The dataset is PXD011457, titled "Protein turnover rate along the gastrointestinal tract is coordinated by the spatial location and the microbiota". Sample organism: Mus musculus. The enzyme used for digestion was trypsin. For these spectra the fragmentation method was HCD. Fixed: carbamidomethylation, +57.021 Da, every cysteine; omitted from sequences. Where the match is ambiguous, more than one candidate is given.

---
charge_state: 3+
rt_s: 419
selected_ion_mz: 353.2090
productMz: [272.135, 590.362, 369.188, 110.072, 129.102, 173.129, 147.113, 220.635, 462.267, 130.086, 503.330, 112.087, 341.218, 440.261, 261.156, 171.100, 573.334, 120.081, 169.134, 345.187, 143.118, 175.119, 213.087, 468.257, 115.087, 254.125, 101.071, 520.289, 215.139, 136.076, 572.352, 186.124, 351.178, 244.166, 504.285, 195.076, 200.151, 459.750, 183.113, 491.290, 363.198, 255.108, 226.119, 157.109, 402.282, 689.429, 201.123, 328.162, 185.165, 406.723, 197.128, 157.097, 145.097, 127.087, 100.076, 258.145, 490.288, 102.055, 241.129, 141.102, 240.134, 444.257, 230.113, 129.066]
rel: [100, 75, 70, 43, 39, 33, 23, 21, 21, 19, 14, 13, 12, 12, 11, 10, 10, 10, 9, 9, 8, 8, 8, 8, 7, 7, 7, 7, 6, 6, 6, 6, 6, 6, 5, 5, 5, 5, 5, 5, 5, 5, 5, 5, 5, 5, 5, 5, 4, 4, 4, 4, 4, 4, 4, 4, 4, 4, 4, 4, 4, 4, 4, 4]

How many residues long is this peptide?
A total of 9 residues.

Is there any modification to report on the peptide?
Negative.

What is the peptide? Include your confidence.
RDPVSTRVK
Certainty: 0.99

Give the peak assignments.
112.09 imm. R-NH3; 129.10 y1-H2O; 130.09 y1-NH3; 147.11 y1; 169.13 internal PV-CO; 197.13 internal PV; 213.09 internal DP; 226.12 b4-NH3 2+; 254.13 b2-H2O; 255.11 b2-NH3; 272.14 b2; 345.19 internal STR; 351.18 b3-H2O; 369.19 b3; 402.28 y3; 406.72 b7 2+; 440.26 a4; 444.26 internal VSTR; 468.26 b4; 503.33 y4; 572.35 y5-H2O; 573.33 y5-NH3; 590.36 y5; 689.43 y6

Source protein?
Proteasome adapter and scaffold protein ECM29 (Ecpas, Q6PDI5), residues 321 to 329.

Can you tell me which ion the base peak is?
m/z: 272.135 | Ion: b2 | Description: the first 2 residues (RD), charge 1+

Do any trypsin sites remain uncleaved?
Total missed: 2 (after R1 and R7).